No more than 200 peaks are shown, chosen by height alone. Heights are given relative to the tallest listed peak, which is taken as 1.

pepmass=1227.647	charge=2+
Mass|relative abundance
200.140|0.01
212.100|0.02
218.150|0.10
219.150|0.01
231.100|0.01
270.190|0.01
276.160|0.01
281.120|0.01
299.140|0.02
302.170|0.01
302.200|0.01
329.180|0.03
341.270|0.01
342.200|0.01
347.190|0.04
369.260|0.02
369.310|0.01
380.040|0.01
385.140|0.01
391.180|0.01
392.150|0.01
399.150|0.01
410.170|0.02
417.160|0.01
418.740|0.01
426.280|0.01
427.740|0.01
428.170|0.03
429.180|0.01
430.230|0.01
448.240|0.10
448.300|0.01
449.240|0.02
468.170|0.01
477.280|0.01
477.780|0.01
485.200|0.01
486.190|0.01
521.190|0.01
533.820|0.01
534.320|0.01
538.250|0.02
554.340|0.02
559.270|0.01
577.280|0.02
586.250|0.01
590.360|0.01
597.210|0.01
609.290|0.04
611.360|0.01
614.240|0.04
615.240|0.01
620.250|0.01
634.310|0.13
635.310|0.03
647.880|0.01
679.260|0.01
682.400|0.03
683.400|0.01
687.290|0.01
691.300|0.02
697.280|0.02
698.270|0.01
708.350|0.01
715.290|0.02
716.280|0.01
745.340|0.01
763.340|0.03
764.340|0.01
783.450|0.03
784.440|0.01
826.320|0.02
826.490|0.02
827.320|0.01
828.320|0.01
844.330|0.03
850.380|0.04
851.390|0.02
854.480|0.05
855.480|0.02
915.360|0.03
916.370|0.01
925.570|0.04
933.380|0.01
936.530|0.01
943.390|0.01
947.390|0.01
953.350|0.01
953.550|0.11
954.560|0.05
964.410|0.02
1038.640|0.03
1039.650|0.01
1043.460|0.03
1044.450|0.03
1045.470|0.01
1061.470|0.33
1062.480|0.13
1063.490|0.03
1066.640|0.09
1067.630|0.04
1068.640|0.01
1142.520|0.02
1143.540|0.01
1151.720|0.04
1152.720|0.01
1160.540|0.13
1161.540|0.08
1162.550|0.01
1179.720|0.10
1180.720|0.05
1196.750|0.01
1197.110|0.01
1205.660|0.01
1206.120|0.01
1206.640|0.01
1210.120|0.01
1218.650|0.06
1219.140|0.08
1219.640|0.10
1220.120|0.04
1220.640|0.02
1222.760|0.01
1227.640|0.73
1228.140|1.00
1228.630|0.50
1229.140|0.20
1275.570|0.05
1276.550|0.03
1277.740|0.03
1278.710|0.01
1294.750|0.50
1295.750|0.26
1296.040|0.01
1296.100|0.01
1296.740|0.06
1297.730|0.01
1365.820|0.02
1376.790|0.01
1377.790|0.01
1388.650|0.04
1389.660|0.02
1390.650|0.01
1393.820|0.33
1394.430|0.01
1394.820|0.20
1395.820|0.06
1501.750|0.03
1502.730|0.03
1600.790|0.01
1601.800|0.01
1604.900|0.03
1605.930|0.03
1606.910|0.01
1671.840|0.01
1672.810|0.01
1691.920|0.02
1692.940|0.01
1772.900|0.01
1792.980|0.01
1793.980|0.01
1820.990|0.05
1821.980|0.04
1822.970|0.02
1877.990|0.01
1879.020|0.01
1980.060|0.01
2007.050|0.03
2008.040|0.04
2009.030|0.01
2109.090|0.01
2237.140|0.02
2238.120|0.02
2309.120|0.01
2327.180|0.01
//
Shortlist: {"RLVGQGATAVLLDVPNSEGETEAK": "99%"}
Modified residues: none; Theoretical neutral mass: 2453.2762 Da; Explained intensity: 74%; Backbone bonds with an ion: 21 of 23; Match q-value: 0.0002; Residues whose order the peaks leave open: R1-L2, A23-K24
Fragment assignments: 200.140 -> y2-H2O, 218.150 -> y2, 270.190 -> b2, 329.180 -> y3-H2O, 341.270 -> a3, 342.200 -> internal LLD, 347.190 -> y3, 369.260 -> b3, 417.160 -> internal EGET, 426.280 -> b4, 430.230 -> y4-H2O, 448.240 -> y4, 449.240 -> y4 13C, 485.200 -> internal PNSEG, 554.340 -> b5, 559.270 -> y5-H2O, 577.280 -> y5, 590.360 -> b12++, 611.360 -> b6, 614.240 -> internal PNSEGE, 615.240 -> internal PNSEGE 13C, 634.310 -> y6, 635.310 -> y6 13C, 647.880 -> b13++, 682.400 -> b7, 683.400 -> b7 13C, 745.340 -> y7-H2O, 763.340 -> y7, 764.340 -> y7 13C, 783.450 -> b8, 826.490 -> a9, 850.380 -> y8, 851.390 -> y8 13C, 854.480 -> b9, 855.480 -> b9 13C, 936.530 -> b10-NH3, 947.390 -> y9-NH3, 953.550 -> b10, 954.560 -> b10 13C, 964.410 -> y9, 1038.640 -> a11, 1039.650 -> a11 13C, 1043.460 -> y10-H2O, 1044.450 -> y10-NH3, 1061.470 -> y10, 1062.480 -> y10 13C, 1063.490 -> y10 13C2, 1066.640 -> b11, 1142.520 -> y11-H2O, 1151.720 -> a12, 1152.720 -> a12 13C, 1160.540 -> y11, 1161.540 -> y11 13C, 1162.550 -> y11 13C2, 1179.720 -> b12, 1180.720 -> b12 13C, 1218.650 -> p-H2O++, 1227.640 -> p++, 1228.140 -> p++ 13C, 1275.570 -> y12, 1277.740 -> b13-NH3, 1294.750 -> b13, 1295.750 -> b13 13C, 1365.820 -> a14, 1376.790 -> b14-NH3, 1377.790 -> b14-NH3 13C, 1388.650 -> y13, 1389.660 -> y13 13C, 1393.820 -> b14, 1394.820 -> b14 13C, 1395.820 -> b14 13C2, 1501.750 -> y14, 1600.790 -> y15, 1601.800 -> y15 13C, 1604.900 -> b16, 1671.840 -> y16, 1691.920 -> b17, 1772.900 -> y17, 1792.980 -> a18, 1793.980 -> a18 13C, 1820.990 -> b18, 1821.980 -> b18 13C, 1822.970 -> b18 13C2, 1877.990 -> b19, 2007.050 -> b20, 2008.040 -> b20 13C, 2009.030 -> b20 13C2, 2237.140 -> b22

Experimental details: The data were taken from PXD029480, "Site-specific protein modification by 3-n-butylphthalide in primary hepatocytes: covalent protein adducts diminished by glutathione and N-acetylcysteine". Sampled organism(s): Rattus norvegicus. For digestion, trypsin was used. The mass spectrometer was Q Exactive HF-X.